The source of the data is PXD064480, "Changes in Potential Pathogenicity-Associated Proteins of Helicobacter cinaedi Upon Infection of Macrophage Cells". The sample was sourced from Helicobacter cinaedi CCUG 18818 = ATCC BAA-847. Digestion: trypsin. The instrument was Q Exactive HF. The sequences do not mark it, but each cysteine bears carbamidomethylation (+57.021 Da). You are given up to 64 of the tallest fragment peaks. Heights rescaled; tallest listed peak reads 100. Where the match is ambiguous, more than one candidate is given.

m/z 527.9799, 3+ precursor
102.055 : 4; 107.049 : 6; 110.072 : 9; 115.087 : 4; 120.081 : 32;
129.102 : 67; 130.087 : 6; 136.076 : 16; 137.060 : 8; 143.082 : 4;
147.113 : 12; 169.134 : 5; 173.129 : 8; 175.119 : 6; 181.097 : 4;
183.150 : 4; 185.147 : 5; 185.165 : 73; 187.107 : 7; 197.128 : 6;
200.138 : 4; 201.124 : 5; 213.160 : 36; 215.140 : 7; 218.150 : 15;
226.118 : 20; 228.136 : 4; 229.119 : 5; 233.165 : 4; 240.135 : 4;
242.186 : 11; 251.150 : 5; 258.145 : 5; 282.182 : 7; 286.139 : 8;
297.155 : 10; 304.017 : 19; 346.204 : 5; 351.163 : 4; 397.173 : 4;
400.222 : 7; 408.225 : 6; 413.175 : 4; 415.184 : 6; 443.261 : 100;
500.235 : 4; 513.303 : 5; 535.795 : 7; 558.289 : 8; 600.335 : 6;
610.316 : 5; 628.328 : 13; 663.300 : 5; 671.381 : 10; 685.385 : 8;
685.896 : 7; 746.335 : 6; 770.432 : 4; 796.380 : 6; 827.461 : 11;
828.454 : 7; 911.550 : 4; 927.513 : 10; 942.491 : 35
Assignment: VLVSLKN(+0.98)GVLDPQAK
ID confidence: 0.98
Formula: C71H124N18O22; Precursor mass error: +2.6 ppm; Explained intensity: 63%; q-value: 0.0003; Protein match: Phosphoribosylformylglycinamidine synthase subunit PurS (purS, A0AAI8MMV0); Residues: 5-19; Species: Helicobacter cinaedi; Precursor neutral mass: 1580.918 Da
Peak annotations: y1-H2O (129.10); y1-NH3 (130.09); y1 (147.11); a2 (185.17); int. VS (187.11); y2-H2O (200.14); y2-NH3 (201.12); b2 (213.16); y2 (218.15); int. PQ (226.12); int. LD (229.12); int. LK (242.19); int. PQA (297.16); y3 (346.20); int. KN(+0.98)GV (400.22); y4 (443.26); y10^2+ (535.80); y5 (558.29); y6 (671.38); y13^2+ (685.39); y7 (770.43); y8 (827.46); b9 (911.55); y9 (942.49)